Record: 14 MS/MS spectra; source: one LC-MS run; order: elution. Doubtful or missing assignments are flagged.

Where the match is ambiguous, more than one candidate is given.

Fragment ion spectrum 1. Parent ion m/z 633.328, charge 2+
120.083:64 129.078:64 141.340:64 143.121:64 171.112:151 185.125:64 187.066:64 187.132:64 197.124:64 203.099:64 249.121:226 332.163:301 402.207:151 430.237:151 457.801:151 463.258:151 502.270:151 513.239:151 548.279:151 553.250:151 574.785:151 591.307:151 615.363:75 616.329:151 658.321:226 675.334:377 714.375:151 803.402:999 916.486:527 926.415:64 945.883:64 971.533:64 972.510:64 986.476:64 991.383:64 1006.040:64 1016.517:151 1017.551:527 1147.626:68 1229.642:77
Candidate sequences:
1) FTTLQQSDVAR (probable, 90%)
PTMs: none | Molecular formula: C54H88N16O19
Fragment assignments: 120.083 -> Imm-F, 171.112 -> VA internal, 249.121 -> b2, 332.163 -> b3-H2O, 402.207 -> y7++, 463.258 -> b4, 591.307 -> b5, 658.321 -> y6-NH3, 675.334 -> y6, 803.402 -> y7, 916.486 -> y8, 1017.551 -> y9

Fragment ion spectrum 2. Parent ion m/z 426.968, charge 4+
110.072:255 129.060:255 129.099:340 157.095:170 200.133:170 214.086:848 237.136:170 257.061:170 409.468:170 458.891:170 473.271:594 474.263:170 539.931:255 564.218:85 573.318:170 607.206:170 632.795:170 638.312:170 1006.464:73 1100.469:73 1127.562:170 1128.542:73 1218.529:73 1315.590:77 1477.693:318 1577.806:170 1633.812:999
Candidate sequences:
1) AGVNVHMLTGDHPGTAK (probable, 90%)
PTMs: none | Molecular formula: C72H117N23O23S
Fragment assignments: 110.072 -> Imm-H, 237.136 -> y5++, 473.271 -> y5, 1127.562 -> y11, 1477.693 -> y14, 1633.812 -> y16

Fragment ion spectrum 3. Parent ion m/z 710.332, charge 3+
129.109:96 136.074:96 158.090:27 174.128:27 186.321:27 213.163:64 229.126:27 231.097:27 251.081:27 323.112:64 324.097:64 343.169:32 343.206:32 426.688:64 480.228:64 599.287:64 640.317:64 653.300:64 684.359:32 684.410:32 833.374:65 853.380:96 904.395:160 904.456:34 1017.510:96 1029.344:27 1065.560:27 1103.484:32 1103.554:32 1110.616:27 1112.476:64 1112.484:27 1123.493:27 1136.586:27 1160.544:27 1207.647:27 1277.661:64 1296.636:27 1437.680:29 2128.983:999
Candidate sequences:
1) YC(+57.02)EKRDPYLAYIC(+57.02)YSK (probable, 90%)
PTMs: carbamidomethylation on C2 and carbamidomethylation on C13 | Molecular formula: C96H141N23O28S2
Fragment assignments: 136.074 -> Imm-Y, 324.097 -> b2, 426.688 -> b6++, 653.300 -> y5-NH3, 1017.510 -> y8, 1112.484 -> b8, 2128.983 -> prec

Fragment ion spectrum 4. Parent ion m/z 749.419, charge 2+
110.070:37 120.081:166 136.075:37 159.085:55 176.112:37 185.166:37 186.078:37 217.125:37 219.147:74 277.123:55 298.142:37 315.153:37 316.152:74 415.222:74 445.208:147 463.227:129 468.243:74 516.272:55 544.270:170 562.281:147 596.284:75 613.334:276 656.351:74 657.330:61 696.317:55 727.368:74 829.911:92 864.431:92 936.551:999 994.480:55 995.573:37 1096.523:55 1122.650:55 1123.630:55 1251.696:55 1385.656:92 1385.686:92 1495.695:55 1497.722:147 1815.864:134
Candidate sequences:
1) VFESVPILPGQSPK (probable, 90%)
PTMs: none | Molecular formula: C70H112N16O20
Fragment assignments: 120.081 -> Imm-F, 219.147 -> a2, 298.142 -> ESV-H2O internal, 316.152 -> ESV internal, 445.208 -> b4-H2O, 463.227 -> b4, 516.272 -> y5, 544.270 -> b5-H2O, 562.281 -> b5, 613.334 -> y6, 936.551 -> y9, 1122.650 -> y11, 1251.696 -> y12

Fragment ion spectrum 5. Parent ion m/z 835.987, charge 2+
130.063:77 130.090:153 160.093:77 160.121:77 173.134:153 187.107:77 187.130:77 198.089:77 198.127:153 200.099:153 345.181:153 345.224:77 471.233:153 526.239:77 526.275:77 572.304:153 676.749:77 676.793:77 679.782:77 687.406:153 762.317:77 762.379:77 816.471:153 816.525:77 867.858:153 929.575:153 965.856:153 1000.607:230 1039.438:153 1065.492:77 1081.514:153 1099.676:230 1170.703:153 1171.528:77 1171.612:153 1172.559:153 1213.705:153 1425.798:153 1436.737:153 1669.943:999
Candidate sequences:
1) TIDKNVALQVTELVK (probable, 90%)
PTMs: none | Molecular formula: C74H131N19O24
Fragment assignments: 572.304 -> b5, 816.471 -> y7, 929.575 -> y8, 1000.607 -> y9, 1099.676 -> y10, 1213.705 -> y11, 1425.798 -> b13

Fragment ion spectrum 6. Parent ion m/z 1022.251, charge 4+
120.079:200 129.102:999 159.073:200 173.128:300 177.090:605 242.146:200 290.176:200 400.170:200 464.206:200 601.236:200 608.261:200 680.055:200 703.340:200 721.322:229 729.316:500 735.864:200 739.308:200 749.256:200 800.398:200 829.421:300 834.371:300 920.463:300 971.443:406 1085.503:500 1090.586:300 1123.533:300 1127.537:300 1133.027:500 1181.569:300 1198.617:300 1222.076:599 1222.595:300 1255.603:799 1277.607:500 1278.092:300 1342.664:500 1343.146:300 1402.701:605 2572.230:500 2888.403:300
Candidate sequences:
1) VKPDTSAEQELGFLQADNTIAEQKDAYIKENSDFISA (possible, 60%)
Fragment assignments: 120.079 -> Imm-F, 177.090 -> y2, 290.176 -> y3, 920.463 -> y16-H2O++, 1085.503 -> b10, 1181.569 -> b11-NH3, 1198.617 -> b11, 1222.076 -> y22++, 1255.603 -> b12, 1277.607 -> y23-NH3++, 1342.664 -> y24++, 1402.701 -> b13, 2888.403 -> y26

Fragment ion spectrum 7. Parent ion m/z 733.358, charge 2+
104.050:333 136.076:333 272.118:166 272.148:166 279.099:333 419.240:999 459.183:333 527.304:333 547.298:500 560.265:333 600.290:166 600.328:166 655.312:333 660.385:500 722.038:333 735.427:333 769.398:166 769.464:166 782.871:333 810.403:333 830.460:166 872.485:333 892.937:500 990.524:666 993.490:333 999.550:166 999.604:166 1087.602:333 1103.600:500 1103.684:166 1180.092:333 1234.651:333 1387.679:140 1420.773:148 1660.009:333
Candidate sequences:
1) AC(+57.02)MLC(+57.02)GIIQPFR (confident, 99%)
PTMs: carbamidomethylation on C2 and carbamidomethylation on C5 | Molecular formula: C63H104N18O16S3
Fragment assignments: 104.050 -> Imm-M, 419.240 -> y3, 547.298 -> y4, 660.385 -> y5, 990.524 -> y8, 1103.600 -> y9, 1234.651 -> y10

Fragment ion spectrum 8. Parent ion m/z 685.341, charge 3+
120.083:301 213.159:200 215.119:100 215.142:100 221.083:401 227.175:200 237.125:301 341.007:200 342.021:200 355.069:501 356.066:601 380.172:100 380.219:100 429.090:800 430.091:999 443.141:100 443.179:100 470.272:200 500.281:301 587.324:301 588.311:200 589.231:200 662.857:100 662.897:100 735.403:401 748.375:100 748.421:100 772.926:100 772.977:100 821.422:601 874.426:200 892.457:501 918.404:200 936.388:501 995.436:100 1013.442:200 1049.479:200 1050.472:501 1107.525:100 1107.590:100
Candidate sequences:
1) YTTPTDEQLIASFSPEVR (probable, 90%)
PTMs: none | Molecular formula: C91H140N22O32
Fragment assignments: 120.083 -> Imm-F, 237.125 -> a2, 443.179 -> PTDE internal, 500.281 -> y4, 587.324 -> y5, 821.422 -> y7, 874.426 -> y8-H2O, 892.457 -> y8, 936.388 -> b8, 1049.479 -> b9

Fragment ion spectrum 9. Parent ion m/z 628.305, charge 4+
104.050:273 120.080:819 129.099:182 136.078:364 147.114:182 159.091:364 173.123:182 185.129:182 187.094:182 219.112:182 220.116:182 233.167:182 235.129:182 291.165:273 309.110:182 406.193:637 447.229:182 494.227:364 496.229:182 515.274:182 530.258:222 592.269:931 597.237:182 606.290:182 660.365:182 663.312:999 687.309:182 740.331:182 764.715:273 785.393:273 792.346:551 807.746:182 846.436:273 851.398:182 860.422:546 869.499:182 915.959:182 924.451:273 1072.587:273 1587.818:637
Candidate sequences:
1) FADVLERDRDLIGSMEAWDSGK (probable, 90%)
PTMs: none | Molecular formula: C108H168N30O37S
Fragment assignments: 104.050 -> Imm-M, 120.080 -> Imm-F, 147.114 -> y1, 159.091 -> Imm-W, 219.112 -> b2, 291.165 -> y3, 406.193 -> y4, 592.269 -> y5, 663.312 -> y6, 764.715 -> y20+++, 785.393 -> b14-H2O++, 792.346 -> y7, 924.451 -> b16++, 1587.818 -> b14

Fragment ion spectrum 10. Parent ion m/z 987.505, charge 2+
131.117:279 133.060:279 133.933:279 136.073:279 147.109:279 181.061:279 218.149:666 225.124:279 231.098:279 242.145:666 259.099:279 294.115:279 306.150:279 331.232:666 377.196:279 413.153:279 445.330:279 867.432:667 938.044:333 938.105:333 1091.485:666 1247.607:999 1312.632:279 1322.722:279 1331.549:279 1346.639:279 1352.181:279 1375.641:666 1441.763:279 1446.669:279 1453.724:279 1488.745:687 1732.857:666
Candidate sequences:
1) LQPFIQTC(+57.02)YSEYLLAK (probable, 90%)
PTMs: carbamidomethylation on C8 | Molecular formula: C92H140N20O26S
Fragment assignments: 136.073 -> Imm-Y, 218.149 -> y2, 225.124 -> b2-NH3, 242.145 -> b2, 331.232 -> y3, 1247.607 -> y10, 1375.641 -> y11, 1488.745 -> y12, 1732.857 -> y14

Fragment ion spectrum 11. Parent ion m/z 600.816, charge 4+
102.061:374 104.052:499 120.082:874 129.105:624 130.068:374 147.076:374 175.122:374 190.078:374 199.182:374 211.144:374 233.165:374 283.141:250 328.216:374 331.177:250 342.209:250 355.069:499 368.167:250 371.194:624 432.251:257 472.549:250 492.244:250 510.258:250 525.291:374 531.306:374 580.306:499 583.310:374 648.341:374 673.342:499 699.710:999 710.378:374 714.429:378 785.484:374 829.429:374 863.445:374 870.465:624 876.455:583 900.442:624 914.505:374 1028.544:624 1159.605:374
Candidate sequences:
1) FAKPNDVGALEVMNEAALHVFK (probable, 90%)
PTMs: none | Molecular formula: C109H170N28O31S
Fragment assignments: 104.052 -> Imm-M, 120.082 -> Imm-F, 371.194 -> GALE internal, 580.306 -> y10++, 673.342 -> b6, 714.429 -> y6, 829.429 -> b8, 900.442 -> b9, 914.505 -> y8, 1028.544 -> y9, 1159.605 -> y10

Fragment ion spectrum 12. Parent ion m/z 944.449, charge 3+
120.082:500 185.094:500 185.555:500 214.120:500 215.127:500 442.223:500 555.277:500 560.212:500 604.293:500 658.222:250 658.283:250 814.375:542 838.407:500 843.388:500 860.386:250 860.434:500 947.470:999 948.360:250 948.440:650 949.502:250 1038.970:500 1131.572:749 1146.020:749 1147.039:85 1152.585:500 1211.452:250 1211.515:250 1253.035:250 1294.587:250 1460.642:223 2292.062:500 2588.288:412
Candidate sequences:
1) VDLNVVDGYDHSYFFISSFAEAHAK (possible, 60%)
Fragment assignments: 120.082 -> Imm-F, 442.223 -> b4, 843.388 -> y8-NH3, 860.434 -> y8, 947.470 -> y9, 1038.970 -> y18++, 1146.020 -> y20++, 1460.642 -> b13-NH3

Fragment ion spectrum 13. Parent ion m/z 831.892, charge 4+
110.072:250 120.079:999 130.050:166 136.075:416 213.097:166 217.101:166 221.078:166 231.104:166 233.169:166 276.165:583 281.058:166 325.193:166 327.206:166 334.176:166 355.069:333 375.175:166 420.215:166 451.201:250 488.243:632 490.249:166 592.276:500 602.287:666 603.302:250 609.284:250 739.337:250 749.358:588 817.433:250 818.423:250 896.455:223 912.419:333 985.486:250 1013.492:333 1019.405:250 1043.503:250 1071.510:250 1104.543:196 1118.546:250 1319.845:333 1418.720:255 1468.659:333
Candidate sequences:
1) QFGYLFPDSKFEIHFIGPEC(+57.02)YFNPDTR (probable, 90%)
PTMs: carbamidomethylation on C20 | Molecular formula: C157H214N36O43S
Fragment assignments: 110.072 -> Imm-H, 120.079 -> Imm-F, 136.075 -> Imm-Y, 276.165 -> y2, 334.176 -> GYL internal, 488.243 -> y4, 592.276 -> b5-NH3, 602.287 -> y5, 739.337 -> b6-NH3, 749.358 -> y6, 912.419 -> y7, 985.486 -> b16++, 1071.510 -> y17++, 1118.546 -> b19-NH3++, 1468.659 -> y12

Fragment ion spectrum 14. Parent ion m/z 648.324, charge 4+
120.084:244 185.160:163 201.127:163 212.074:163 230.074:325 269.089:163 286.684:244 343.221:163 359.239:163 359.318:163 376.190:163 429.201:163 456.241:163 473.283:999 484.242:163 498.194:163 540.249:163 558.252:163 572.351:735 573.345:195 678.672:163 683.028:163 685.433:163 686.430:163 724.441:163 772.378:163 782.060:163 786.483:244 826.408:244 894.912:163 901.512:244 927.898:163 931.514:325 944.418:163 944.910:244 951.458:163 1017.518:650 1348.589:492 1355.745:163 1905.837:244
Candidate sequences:
1) NDTNLPC(+57.02)KEYGHFLDTLVNALR (probable, 90%)
PTMs: carbamidomethylation on C7 | Molecular formula: C113H176N32O36S
Fragment assignments: 230.074 -> b2, 286.684 -> y5++, 343.221 -> y6++, 359.239 -> y3, 473.283 -> y4, 540.249 -> b5-H2O, 558.252 -> b5, 572.351 -> y5, 685.433 -> y6, 786.483 -> y7, 901.512 -> y8, 944.418 -> b16-H2O++, 944.910 -> b16-NH3++, 1355.745 -> y12, 1905.837 -> b16

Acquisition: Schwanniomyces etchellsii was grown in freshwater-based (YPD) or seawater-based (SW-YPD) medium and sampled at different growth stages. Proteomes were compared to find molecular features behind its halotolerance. Conditions of this sample: organism: Schwanniomyces etchellsii; strain: CECT 11406; material: yeast cells. Peptides were produced with trypsin as the protease. Mass spectrometer used: TripleTOF 6600+.